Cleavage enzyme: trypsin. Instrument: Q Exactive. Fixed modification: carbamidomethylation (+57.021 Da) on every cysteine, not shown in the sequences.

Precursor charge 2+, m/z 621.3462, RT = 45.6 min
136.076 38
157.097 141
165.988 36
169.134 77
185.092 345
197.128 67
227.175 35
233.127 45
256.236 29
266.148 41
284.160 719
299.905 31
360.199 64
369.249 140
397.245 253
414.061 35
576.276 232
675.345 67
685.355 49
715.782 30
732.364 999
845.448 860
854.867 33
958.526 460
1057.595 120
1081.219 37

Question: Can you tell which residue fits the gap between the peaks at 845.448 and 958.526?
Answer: Observed difference: 113.078. Matching residue: leucine or isoleucine (L/I). Residue mass: 113.084.

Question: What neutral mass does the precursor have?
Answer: Taking the proton mass 1.00728 off the m/z and then multiplying by 2 gives 1240.678 Da.

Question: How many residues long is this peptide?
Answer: The peptide is 13 residues long.

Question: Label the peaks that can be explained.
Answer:
y4 360.20
y6 576.28
y7 675.35
y8 732.36
y9 845.45
y10 958.53
y11 1057.60
b2 185.09
b3 284.16
b4 397.25
b3-H2O 266.15
a2 157.10
a4 369.25
internal-PV-CO 169.13
internal-PV 197.13
internal-IL 227.18

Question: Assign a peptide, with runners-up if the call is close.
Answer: {"SPVILGVSEGAGR": 0.99}

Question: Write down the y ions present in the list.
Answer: y4, y6, y7, y8, y9, y10 and y11.